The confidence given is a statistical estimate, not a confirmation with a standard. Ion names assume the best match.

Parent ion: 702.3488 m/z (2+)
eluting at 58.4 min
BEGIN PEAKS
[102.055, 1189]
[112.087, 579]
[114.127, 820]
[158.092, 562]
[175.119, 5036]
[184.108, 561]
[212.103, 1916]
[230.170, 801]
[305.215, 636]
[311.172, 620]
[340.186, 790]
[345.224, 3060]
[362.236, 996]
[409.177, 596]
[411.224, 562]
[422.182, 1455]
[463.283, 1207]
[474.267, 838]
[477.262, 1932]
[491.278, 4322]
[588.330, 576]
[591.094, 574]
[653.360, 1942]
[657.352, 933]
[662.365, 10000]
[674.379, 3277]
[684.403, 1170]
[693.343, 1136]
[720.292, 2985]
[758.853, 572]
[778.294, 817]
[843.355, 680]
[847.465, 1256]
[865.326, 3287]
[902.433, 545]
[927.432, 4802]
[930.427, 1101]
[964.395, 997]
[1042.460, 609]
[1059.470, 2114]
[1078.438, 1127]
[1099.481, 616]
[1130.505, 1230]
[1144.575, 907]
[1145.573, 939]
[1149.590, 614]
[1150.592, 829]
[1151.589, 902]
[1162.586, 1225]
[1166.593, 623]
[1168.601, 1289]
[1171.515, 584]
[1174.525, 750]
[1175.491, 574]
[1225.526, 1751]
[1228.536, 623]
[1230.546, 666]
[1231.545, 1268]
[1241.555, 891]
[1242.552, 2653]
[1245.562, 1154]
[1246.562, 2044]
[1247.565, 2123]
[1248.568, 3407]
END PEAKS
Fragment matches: 175.119 = y1 +R | 345.224 = y3 +AV | 474.267 = y4 +E | 684.403 = y6 +PL | 927.432 = y7 +Y[Phospho] | 1042.460 = y8 +D | 362.236 = b1 +[TMTpro]-G | 477.262 = b2 +D | 720.292 = b3 +Y[Phospho] | 930.427 = b5 +PL | 1059.470 = b6 +E | 1130.505 = b7 +A | 158.092 = y1-NH3 | 902.433 = a5 | 653.360 = p-H3PO4^2 | 693.343 = p-H2O^2 | 340.186 = int(PLE) | 411.224 = int(PLEA) | 102.055 = imm E | 112.087 = imm R-NH3 | 305.215 = tag ion
Plausible peptides:
  [TMTpro]-GDY[Phospho]PLEAVR (0.99)
Calculated monoisotopic mass: 1402.6818 Da; Precursor error: +0.9 ppm; Explained intensity: 35%; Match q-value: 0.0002; Source protein: Pyruvate kinase PKM (PKM, P14618); Protein positions: 368-376; Order taken from the database: P4-L5

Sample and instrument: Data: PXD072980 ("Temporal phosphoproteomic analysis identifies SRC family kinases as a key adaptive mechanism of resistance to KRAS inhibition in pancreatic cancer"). Species of origin: Homo sapiens. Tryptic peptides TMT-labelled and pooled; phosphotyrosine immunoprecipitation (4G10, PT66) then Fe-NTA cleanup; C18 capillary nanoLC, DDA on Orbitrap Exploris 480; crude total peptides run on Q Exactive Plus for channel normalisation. Enzyme: trypsin. Which instrument and fragmentation? Orbitrap Exploris 480 and HCD.